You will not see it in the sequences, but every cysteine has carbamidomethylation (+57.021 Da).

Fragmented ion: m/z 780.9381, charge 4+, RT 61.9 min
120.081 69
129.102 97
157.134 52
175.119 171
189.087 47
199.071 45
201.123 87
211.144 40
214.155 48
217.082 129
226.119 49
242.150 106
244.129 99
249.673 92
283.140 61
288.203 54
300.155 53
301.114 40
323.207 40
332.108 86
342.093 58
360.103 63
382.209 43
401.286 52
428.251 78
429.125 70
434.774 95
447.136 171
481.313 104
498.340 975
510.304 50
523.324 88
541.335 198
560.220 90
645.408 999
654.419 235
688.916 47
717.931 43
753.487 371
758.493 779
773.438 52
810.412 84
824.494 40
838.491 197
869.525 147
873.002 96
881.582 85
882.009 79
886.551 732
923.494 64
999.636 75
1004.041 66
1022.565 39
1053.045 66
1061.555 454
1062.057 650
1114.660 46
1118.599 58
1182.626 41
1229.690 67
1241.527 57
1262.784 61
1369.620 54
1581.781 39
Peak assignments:
120.081 → F immonium
157.134 → a2
175.119 → y1
189.087 → int. SE-CO
199.071 → int. SE-H2O
201.123 → int. LS
211.144 → int. PL
214.155 → int. IQ-CO
217.082 → int. SE
242.150 → int. IQ
244.129 → int. DK
249.673 → y4^2
283.140 → int. PNA
288.203 → y2
300.155 → b3
301.114 → int. NGE
323.207 → y5^2
332.108 → int. SED
342.093 → int. EDD-H2O
360.103 → int. EDD
382.209 → int. PNAV
401.286 → y3
428.251 → b4
447.136 → int. SEDD
481.313 → y4-NH3
498.340 → y4
523.324 → b5-H2O
541.335 → b5
645.408 → y5
654.419 → b6
688.916 → b13^2
753.487 → b7
758.493 → y6
773.438 → b15-NH3^2
838.491 → b16^2
869.525 → y7-NH3
873.002 → b17-H2O^2
881.582 → b8
882.009 → b17^2
886.551 → y7
999.636 → y8
1004.041 → b19^2
1053.045 → b20-NH3^2
1061.555 → b20^2
1062.057 → b20^2 isotope
1114.660 → y9
1229.690 → y10
1262.784 → b12
Top candidate: ALDKLIVKPNAVNGELSEDDIQLFPLLR (0.99)
Precursor mass error: +0.1 ppm; Explained intensity: 90%; Cleavages seen: 20 of 27; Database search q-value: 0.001; Species: Escherichia coli; Order taken from the database: A1-D3, P9-V12, G14-L16

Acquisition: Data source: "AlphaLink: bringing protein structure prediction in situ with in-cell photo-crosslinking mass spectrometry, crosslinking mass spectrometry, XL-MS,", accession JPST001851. The sample derives from Escherichia coli. Photo-leucine labelled E. coli UV-crosslinked in cells; membrane enrichment, SDS-PAGE in-gel trypsin digestion, SCX then SEC fractionation; C18 nanoLC on Orbitrap Fusion Lumos, DDA, decision-tree HCD, Orbitrap MS2. The sample: run type: fraction series; strain: K12; material: cells; treatment: photo-leucine labelling and in-cell UV crosslinking; dose: 0.75 mM photo-leucine; time: 22 h growth; medium: M9 minimal medium with 0.2% glucose; extract: membrane fraction, crosslinked peptides enriched by SCX and SEC; fraction: SCX18_SEC6. Protease used: trypsin. The instrument used was Orbitrap Fusion Lumos.